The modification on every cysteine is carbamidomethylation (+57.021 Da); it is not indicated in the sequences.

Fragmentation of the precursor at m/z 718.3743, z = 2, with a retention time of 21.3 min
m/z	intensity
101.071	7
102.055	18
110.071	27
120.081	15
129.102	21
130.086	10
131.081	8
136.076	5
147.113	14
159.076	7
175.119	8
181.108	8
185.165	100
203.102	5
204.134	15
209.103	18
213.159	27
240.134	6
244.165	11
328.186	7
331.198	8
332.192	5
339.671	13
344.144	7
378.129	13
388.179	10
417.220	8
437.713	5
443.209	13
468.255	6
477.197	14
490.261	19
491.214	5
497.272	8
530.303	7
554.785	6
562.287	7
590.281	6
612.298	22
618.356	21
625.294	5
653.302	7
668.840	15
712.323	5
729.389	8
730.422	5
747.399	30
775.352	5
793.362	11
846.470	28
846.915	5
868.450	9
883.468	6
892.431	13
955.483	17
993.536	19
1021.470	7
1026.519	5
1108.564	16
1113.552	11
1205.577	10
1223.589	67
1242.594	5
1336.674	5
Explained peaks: Q immonium at 101.071, E immonium at 102.055, F immonium at 120.081, y1-H2O at 129.102, y1-NH3 at 130.086, int. GT-CO at 131.081, y1 at 147.113, int. GT at 159.076, a2 at 185.165, y2 at 204.134, b2 at 213.159, b3 at 328.186, y3 at 332.192, int. IN[Deamidated]D at 344.144, int. N[Deamidated]DF at 378.129, b4 at 443.209, int. N[Deamidated]DFV at 477.197, y5 at 490.261, int. IN[Deamidated]DF at 491.214, y9²⁺ at 497.272, y10²⁺ at 554.785, a5 at 562.287, b5 at 590.281, y11²⁺ at 612.298, y6 at 618.356, y12²⁺ at 668.840, y7-H2O at 729.389, y7 at 747.399, y8 at 846.470, y9 at 993.536, y10 at 1108.564, y11-H2O at 1205.577, y11 at 1223.589, y12 at 1336.674
Peptide candidates:
1. VIN[Deamidated]DFVEKGTQGK, confident, 99%
Mods: deamidation on N3; Theoretical neutral mass: 1434.7355 Da; Precursor error: -1.0 ppm; Bond coverage: 11 of 12; Observed mass: 1434.734 Da; Order not shown by the fragments: G9-T10

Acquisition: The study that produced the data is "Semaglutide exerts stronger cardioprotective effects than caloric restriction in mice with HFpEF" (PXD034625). Organism(s): Mus musculus. The sample: material: blood plasma. Proteolysis: trypsin. Fragmentation method: HCD.